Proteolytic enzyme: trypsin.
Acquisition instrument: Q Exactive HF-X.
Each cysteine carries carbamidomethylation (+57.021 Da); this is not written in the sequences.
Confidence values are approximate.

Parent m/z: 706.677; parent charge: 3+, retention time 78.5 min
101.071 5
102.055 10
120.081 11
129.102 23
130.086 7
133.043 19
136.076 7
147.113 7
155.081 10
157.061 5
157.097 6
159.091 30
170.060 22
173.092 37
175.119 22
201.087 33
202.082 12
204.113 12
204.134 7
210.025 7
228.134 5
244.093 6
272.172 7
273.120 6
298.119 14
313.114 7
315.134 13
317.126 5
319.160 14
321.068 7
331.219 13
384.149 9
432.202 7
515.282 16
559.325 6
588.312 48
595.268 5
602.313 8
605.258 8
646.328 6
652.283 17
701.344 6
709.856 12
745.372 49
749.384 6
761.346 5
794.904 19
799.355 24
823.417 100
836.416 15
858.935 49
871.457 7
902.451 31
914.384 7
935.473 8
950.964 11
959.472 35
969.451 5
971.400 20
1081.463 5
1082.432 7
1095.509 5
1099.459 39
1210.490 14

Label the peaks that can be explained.
y1 (175.119), y2 (331.219), y4 (559.325), y9²⁺ (588.312), y11²⁺ (709.856), y12²⁺ (745.372), y13²⁺ (794.904), y14²⁺ (823.417), y15²⁺ (858.935), y16²⁺ (902.451), y17²⁺ (959.472), b2 (201.087), y7-NH3 (871.457), y11-NH3²⁺ (701.344), y17-NH3²⁺ (950.964), b4-H2O (384.149), a2 (173.092), internal-GV-CO (129.102), internal-GV (157.097), internal-NS (202.082), internal-AGV (228.134), internal-EN (244.093), internal-NSA (273.120), Imm-Q (101.071), Imm-E (102.055), Imm-W (159.091)

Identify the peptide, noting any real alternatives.
AENSAGVAQDWTTVEVERR (firm, 99%)
Further peaks fit a co-eluting peptide: WQQGDFGYCPR, 2+, precursor 707.30. Ions: y2 (272.172), y3 (432.202), y4 (595.268), y5 (652.283), y6 (799.355), y7 (914.384), y8 (971.400), y9 (1099.459)